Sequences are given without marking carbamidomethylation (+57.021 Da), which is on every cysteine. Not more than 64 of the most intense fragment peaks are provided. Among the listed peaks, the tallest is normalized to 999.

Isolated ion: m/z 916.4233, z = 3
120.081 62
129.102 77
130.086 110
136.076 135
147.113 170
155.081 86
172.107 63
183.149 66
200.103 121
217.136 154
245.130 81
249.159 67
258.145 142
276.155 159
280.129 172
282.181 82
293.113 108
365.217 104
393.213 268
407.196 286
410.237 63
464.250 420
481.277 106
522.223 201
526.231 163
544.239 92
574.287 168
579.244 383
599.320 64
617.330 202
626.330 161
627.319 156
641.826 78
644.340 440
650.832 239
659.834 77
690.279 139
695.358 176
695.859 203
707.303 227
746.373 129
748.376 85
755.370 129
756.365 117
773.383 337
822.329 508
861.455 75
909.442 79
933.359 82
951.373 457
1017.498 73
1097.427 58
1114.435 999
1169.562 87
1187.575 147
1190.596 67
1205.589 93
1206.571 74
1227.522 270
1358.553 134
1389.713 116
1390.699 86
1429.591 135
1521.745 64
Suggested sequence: QAPLAYEPFSTLAMIYEDQGDMEK, confident
Modifications: none
Calculated monoisotopic mass: 2746.2506 Da
Precursor error: -0.9 ppm
Intensity explained: 78%
Cleavages seen: 19 of 23
Taxon: Homo sapiens
Measured neutral mass: 2746.248 Da
Residues whose order the peaks leave open: Q1-A2, P3-L4, P8-F9, S10-T11
Identified fragments:
1114.435,y9
822.329,y7
951.373,y8
644.340,b6
464.250,b5-NH3
579.244,y5
773.383,b7
407.196,y3
1227.522,y10
393.213,b4-NH3
707.303,y6
617.330,int. PFSTLA
522.223,y4
280.129,b3-NH3
147.113,y1
574.287,int. PLAYE
626.330,b6-H2O
276.155,y2
627.319,b6-NH3
217.136,int. PF-CO
1187.575,b11-H2O
258.145,y2-H2O
690.279,y6-NH3
136.076,imm Y
1429.591,y12
1358.553,y11
755.370,b7-H2O
200.103,b2
1389.713,b13
130.086,y1-NH3
293.113,int. YE
481.277,b5
1205.589,b11
933.359,y8-H2O
282.181,int. APL
245.130,int. PF
129.102,y1-H2O
1017.498,b9
410.237,b4
172.107,a2
120.081,imm F

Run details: Species of origin: Homo sapiens. Proteolysis was carried out with trypsin. Dissociation method: HCD.